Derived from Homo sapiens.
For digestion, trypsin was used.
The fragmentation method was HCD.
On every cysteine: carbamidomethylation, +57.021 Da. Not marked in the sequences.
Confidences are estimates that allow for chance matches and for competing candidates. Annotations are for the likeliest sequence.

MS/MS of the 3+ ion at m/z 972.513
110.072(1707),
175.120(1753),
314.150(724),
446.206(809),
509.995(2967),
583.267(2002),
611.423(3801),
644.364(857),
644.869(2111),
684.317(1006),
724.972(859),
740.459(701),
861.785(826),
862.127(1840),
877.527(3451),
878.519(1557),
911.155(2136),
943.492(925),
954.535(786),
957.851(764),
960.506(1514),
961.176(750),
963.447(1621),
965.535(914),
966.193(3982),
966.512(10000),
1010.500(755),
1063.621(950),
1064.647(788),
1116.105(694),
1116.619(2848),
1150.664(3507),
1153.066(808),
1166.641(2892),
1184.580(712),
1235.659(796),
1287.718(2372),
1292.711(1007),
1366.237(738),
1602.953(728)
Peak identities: {"175.120": "y1", "611.423": "y5", "740.459": "y6", "877.527": "y7", "1063.621": "y9", "1150.664": "y10", "1287.718": "y11", "644.364": "y11^2+", "965.535": "y17^2+", "1116.105": "y20^2+", "1166.641": "y21^2+", "446.206": "b4", "583.267": "b5", "684.317": "b6", "314.150": "b3-H2O", "1010.500": "b19-H2O^2+", "966.193": "parent-H2O^3+", "966.512": "parent-NH3^3+", "110.072": "H immonium", "644.869": "y11^2+ iso1"}
Sequence: SPFNHTTTVNTINSIHSSVHEPLLIR as its M+1 isotope (probable)
Modifications: none
Chemical formula: C128H204N38O40
Intensity explained: 64%
Protein match: Leucine-rich repeat-containing protein 4C (LRRC4C, Q9HCJ2)
Residues: 603-628